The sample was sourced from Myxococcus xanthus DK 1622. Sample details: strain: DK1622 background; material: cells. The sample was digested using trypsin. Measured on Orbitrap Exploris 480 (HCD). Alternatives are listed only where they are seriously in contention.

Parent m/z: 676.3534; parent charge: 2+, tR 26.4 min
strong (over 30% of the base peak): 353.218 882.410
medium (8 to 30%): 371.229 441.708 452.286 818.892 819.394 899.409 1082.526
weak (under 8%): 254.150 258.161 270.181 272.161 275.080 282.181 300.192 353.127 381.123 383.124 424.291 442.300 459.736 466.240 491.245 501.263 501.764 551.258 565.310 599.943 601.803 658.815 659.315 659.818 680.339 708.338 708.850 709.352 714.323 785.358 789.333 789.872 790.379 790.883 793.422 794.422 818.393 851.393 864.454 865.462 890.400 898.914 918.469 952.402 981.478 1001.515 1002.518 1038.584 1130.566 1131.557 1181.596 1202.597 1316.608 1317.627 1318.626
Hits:
1) AVVTVPAYFNDR [0.99]
Modified residues: none
Molecular formula: C62H94N16O18
Intensity explained: 53%
Cleavages seen: 7 of 11
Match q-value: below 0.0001
What each peak is:
270.181 b(3)
282.181 internal-VVT-H2O
300.192 internal-VVT
353.218 b(4)-H2O
371.229 b(4)
441.708 y(7)²⁺
452.286 b(5)-H2O
491.245 y(8)²⁺
551.258 y(4)
714.323 y(5)
785.358 y(6)
882.410 y(7)
981.478 y(8)
1082.526 y(9)
1181.596 y(10)
Another precursor seems to contribute: GGIC(+57.02)GYVDAEHALDVGYAR, charge 3, m/z 674.98; its peaks: y(4) 466.240, y(5) 565.310, y(6) 680.339, y(7) 793.422, y(8) 864.454, y(9) 1001.515, y(10) 1130.566